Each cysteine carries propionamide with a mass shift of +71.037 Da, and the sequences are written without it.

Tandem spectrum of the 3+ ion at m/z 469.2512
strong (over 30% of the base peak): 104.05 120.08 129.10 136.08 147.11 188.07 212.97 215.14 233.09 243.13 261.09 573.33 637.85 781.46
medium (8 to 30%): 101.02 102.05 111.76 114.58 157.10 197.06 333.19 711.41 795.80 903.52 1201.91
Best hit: MELEETIKVWK, very strong, 99%
PTMs: none | Error: -0.4 ppm | Bond coverage: 5 of 10 | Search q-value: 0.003 | Protein match: NADH dehydrogenase [ubiquinone] 1 alpha subcomplex subunit 6 (NDUFA6, Q02366) | Taxon: Bos taurus | Observed mass: 1404.732 Da
Assignments:
147.11  y1
333.19  y2
903.52  y7
573.33  y9++
637.85  y10++
261.09  b2
129.10  y1-H2O
233.09  a2
102.05  Imm-E
104.05  Imm-M

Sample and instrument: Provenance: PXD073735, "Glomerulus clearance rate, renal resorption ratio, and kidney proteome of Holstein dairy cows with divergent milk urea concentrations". Origin (species): Bos taurus. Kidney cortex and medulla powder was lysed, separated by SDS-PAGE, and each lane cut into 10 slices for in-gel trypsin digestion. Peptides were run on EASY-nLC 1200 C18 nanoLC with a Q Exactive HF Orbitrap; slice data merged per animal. Experimental condition: strain: German Holstein; material: kidney cortex and medulla; medium: total mixed ration, 15% crude protein. Proteins were proteolysed with trypsin. Acquisition instrument: Q Exactive HF.